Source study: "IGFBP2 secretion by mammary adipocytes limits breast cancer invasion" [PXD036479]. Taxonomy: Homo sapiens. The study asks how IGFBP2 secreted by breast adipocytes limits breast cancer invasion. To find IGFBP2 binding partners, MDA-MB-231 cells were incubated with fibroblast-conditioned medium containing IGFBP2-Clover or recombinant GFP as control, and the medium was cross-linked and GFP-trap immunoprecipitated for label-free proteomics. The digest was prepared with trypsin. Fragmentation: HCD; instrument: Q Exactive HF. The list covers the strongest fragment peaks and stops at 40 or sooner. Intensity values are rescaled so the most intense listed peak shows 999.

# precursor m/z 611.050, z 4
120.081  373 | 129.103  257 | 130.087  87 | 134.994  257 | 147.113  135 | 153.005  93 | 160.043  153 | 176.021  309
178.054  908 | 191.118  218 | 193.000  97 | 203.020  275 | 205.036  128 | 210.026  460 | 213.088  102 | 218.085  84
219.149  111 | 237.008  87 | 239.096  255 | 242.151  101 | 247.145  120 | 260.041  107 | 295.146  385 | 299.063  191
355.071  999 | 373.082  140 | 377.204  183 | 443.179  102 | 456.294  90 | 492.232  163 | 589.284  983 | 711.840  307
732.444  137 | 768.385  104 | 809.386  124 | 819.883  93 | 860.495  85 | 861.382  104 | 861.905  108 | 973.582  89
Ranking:
1) AFDEKLFTFHADICTLPDTEK (0.90)
PTMs: none
Calculated monoisotopic mass: 2440.1621 Da
Bond coverage: 7 of 20
Protein: Albumin (ALB, P02769)
Taxon: Bos taurus
Assignments:
mz,ion
147.113,y1 +K
377.204,y3 +TE
492.232,y4 +D
589.284,y5 +P
295.146,y5++
711.840,b12++
768.385,b13++ +I
819.883,b14++ +C
129.103,y1-H2O
130.087,y1-NH3
861.905,b15-NH3++
191.118,a2
443.179,internal-PDTE
120.081,imm. F